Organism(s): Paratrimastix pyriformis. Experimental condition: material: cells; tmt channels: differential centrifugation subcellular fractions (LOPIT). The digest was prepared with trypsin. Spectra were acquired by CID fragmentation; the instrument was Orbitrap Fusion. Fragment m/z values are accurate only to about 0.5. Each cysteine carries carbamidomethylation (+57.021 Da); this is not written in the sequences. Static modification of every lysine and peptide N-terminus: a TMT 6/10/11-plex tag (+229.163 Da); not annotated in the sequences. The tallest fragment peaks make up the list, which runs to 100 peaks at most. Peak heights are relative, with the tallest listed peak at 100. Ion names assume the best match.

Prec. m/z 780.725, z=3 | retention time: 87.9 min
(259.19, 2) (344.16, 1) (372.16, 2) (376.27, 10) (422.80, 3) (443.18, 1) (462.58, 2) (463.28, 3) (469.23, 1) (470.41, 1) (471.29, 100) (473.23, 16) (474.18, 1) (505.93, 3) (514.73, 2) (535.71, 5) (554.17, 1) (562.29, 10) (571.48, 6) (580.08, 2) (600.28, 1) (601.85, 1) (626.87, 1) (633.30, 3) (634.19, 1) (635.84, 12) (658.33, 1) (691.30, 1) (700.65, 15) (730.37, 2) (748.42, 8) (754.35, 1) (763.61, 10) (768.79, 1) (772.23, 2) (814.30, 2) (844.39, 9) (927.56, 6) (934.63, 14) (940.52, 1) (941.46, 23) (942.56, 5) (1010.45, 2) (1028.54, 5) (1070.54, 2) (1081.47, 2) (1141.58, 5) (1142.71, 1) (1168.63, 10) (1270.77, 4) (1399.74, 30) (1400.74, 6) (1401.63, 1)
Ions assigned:
376.27  y1
422.80  y5++
471.29  y6++
473.23  y2
474.18  y2 13C
514.73  b6++
535.71  y7++
562.29  b7-H2O++
571.48  b7++
633.30  y3
634.19  y3 13C
635.84  b8++
700.65  b9++
730.37  y4-NH3
844.39  y5
927.56  b5
934.63  b13++
941.46  y6
942.56  y6 13C
1028.54  b6
1070.54  y7
1141.58  b7
1142.71  b7 13C
1270.77  b8
1399.74  b9
1400.74  b9 13C
Possible identities:
1. YDQQYTLEEPPNCPK	very high, 99%
Mods: only the fixed ones
Elemental formula: C98[13C]8H160N22[15N]2O33S
Calculated mass: 2339.1509 Da
Share of listed intensity explained: 82%
Source protein: DOCK family protein (PAPYR_8545, A0ABQ8UEL1)
Species: Paratrimastix pyriformis
Neutral mass: 2339.153 Da